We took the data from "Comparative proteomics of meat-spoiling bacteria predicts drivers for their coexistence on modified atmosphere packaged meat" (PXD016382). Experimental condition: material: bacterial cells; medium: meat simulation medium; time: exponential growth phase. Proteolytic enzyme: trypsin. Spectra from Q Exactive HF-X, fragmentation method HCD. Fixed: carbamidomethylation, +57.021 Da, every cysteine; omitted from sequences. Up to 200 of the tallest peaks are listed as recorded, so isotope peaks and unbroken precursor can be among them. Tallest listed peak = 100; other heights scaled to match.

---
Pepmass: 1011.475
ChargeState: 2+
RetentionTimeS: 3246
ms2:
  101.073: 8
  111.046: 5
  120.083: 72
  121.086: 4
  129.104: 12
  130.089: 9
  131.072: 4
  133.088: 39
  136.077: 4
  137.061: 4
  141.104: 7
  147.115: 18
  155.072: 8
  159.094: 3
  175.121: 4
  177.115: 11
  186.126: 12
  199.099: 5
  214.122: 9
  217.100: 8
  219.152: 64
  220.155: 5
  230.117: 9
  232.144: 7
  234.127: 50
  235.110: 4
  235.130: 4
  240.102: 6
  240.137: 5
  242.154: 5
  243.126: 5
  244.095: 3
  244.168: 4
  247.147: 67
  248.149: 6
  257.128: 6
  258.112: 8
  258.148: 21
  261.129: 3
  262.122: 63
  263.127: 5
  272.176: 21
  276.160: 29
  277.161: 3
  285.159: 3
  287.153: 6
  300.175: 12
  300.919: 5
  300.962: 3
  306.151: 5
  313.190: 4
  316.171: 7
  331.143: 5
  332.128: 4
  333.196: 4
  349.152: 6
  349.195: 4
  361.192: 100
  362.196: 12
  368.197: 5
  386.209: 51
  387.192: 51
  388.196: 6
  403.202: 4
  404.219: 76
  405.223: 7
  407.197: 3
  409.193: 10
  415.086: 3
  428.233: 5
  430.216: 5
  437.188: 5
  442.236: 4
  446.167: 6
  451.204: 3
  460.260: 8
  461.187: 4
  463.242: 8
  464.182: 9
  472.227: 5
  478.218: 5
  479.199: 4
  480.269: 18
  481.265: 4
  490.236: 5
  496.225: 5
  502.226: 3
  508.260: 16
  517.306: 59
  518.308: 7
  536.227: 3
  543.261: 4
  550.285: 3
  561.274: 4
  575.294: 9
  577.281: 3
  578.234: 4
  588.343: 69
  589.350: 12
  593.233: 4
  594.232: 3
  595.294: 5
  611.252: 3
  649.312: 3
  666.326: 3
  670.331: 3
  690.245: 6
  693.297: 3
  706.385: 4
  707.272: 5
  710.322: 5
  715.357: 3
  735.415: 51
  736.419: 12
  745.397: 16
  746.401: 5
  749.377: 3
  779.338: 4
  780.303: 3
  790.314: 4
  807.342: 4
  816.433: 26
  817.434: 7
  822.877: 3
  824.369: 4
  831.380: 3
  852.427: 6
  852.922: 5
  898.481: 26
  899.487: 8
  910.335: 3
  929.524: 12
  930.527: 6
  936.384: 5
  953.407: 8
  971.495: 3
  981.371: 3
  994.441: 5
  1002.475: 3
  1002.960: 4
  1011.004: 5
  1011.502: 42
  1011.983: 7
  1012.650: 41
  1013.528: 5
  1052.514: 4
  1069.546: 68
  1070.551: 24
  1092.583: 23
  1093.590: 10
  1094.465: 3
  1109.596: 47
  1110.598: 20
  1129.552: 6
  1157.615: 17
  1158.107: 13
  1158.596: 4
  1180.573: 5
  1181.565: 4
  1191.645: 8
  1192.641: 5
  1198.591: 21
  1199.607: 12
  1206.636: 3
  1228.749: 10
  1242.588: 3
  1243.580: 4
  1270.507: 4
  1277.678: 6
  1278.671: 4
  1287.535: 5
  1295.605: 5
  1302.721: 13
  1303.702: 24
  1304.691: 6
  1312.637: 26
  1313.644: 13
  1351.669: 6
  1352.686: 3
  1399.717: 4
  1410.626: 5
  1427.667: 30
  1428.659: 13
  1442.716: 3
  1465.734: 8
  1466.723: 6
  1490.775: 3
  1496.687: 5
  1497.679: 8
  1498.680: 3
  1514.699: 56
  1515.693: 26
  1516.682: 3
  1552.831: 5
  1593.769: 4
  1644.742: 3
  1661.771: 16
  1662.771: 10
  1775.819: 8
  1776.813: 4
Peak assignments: 101.073 -> imm Q, 120.083 -> imm F, 121.086 -> imm F M+1, 129.104 -> y1-H2O, 130.089 -> y1-NH3, 136.077 -> imm Y, 147.115 -> y1, 217.100 -> internal FS-H2O, 219.152 -> a2, 220.155 -> a2 M+1, 230.117 -> internal QE-CO, 234.127 -> internal FN-CO, 235.110 -> internal FS, 235.130 -> internal FN-CO M+1, 240.102 -> internal QE-H2O, 242.154 -> internal IQ, 244.095 -> internal NE, 247.147 -> b2, 248.149 -> b2 M+1, 258.112 -> internal QE, 258.148 -> y2-H2O, 262.122 -> internal FN, 263.127 -> internal FN M+1, 276.160 -> y2, 277.161 -> y2 M+1, 313.190 -> internal AIQ, 333.196 -> a3, 361.192 -> b3, 362.196 -> b3 M+1, 386.209 -> y3-H2O, 387.192 -> y3-NH3, 388.196 -> y3-NH3 M+1, 404.219 -> y3, 405.223 -> y3 M+1, 409.193 -> internal FNF, 442.236 -> internal AIQE, 460.260 -> internal FAIQ, 464.182 -> internal NFSD, 480.269 -> a4, 496.225 -> internal FNFS, 508.260 -> b4, 517.306 -> y4, 518.308 -> y4 M+1, 577.281 -> b5-H2O, 588.343 -> y5, 589.350 -> y5 M+1, 595.294 -> b5, 693.297 -> b6-NH3, 710.322 -> b6, 735.415 -> y6, 736.419 -> y6 M+1, 807.342 -> b7-NH3, 822.877 -> y14-NH3++, 824.369 -> b7, 831.380 -> y14++, 898.481 -> y7, 899.487 -> y7 M+1, 936.384 -> b8-NH3, 953.407 -> b8, 1002.475 -> precursor-H2O++, 1002.960 -> precursor-NH3++, 1052.514 -> y9-NH3, 1069.546 -> y9, 1070.551 -> y9 M+1, 1180.573 -> y10-H2O, 1198.591 -> y10, 1287.535 -> b11, 1295.605 -> y11-NH3, 1312.637 -> y11, 1313.644 -> y11 M+1, 1410.626 -> y12-NH3, 1427.667 -> y12, 1428.659 -> y12 M+1, 1496.687 -> y13-H2O, 1497.679 -> y13-NH3, 1498.680 -> y13-NH3 M+1, 1514.699 -> y13, 1515.693 -> y13 M+1, 1644.742 -> y14-NH3, 1661.771 -> y14, 1662.771 -> y14 M+1, 1775.819 -> y15, 1776.813 -> y15 M+1
Call: VFNFSDNEGNYFAIQEK
ID confidence: high, 90%
Alternative assignments: none found
Modifications: none | Calculated mass: 2020.9167 Da | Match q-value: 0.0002 | Source protein: VOC family protein (CKN69_04800, A0A5F0MG81) | Protein positions: 109-125 | Taxon: Carnobacterium divergens | Measured neutral mass: 2020.935 Da | Order not fixed by the main ion series: V1-F2, G9-N10